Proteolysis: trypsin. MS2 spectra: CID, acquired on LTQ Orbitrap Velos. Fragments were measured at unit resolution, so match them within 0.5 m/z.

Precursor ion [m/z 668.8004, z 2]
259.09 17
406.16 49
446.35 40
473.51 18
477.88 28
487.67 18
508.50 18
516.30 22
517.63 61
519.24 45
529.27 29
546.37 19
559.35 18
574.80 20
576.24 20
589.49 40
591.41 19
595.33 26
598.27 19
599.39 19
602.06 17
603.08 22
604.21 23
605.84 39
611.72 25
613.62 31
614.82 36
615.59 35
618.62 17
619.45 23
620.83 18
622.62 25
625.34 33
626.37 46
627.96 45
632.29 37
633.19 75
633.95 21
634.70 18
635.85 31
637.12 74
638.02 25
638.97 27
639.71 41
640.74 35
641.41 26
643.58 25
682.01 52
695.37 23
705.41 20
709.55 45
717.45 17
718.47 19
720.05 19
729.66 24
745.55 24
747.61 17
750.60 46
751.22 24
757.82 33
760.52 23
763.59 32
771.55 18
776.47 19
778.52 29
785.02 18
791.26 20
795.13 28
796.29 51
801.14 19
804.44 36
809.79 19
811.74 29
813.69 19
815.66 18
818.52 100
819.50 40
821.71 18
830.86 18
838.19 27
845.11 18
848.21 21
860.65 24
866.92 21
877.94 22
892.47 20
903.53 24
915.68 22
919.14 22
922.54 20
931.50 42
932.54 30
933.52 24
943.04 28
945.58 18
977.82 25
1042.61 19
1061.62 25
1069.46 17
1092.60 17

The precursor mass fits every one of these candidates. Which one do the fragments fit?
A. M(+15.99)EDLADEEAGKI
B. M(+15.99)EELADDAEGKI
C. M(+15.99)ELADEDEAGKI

Choice B, M(+15.99)EELADDAEGKI.

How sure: very strong
Matched peaks:
b_2-H2O 259.09
b_3 406.16
y_4 446.35
b_4 519.24
y_6 632.29
b_6 705.41
y_8 818.52
y_8 isotope 819.50
y_9 931.50
y_9 isotope 932.54